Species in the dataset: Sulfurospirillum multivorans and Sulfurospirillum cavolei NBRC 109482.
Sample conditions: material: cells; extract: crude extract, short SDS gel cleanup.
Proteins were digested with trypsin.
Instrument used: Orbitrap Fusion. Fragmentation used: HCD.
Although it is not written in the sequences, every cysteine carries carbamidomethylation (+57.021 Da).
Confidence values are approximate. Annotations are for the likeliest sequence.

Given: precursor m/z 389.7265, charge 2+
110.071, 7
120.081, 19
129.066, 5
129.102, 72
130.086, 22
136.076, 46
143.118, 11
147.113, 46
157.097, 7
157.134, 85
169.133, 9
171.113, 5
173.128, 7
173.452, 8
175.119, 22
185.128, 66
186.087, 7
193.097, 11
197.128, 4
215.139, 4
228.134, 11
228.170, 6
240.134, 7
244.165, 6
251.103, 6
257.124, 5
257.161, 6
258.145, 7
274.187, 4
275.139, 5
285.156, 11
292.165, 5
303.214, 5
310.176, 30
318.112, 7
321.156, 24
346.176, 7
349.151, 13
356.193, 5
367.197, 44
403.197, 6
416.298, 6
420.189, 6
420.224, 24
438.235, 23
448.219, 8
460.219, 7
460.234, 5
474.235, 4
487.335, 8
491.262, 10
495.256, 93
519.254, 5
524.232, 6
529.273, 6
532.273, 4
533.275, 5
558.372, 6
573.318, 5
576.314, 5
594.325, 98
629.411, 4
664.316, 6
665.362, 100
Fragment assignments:
* 147.113 = y1 +K
* 310.176 = y2 +Y
* 367.197 = y3 +G
* 438.235 = y4 +A
* 495.256 = y5 +G
* 594.325 = y6 +V
* 665.362 = y7 +A
* 185.128 = b2 +IA
* 129.102 = y1-H2O
* 130.086 = y1-NH3
* 292.165 = y2-H2O
* 420.224 = y4-H2O
* 157.134 = a2
* 129.066 = internal-GA
* 143.118 = internal-AV-CO
* 157.097 = internal-VG
* 171.113 = internal-AV
* 186.087 = internal-GAG
* 228.134 = internal-AVG
* 285.156 = internal-VGAG
* 349.151 = internal-GAGY
* 136.076 = immonium Y
Rank 1: IAVGAGYK
Chance of being right: 0.99
Modified residues: none | Formula: C36H59N9O10 | Calculated mass: 777.4385 Da | Matched intensity: 73% | Bonds covered: 7 of 7 | Protein match: Molybdenum ABC transporter, periplasmic molybdenum-binding protein ModA (SMUL_2412, A0AA86DYU6) | Protein positions: 23-30 | Organism: Sulfurospirillum multivorans | Measured neutral mass: 777.438 Da | Order taken from the database: none
Probably mixed in: EKDYAAALKR/3 at m/z 388.88, with y1 175.119, b2 258.145, y2 303.214, y3 416.298, y4 487.335, y5 558.372, y6 629.411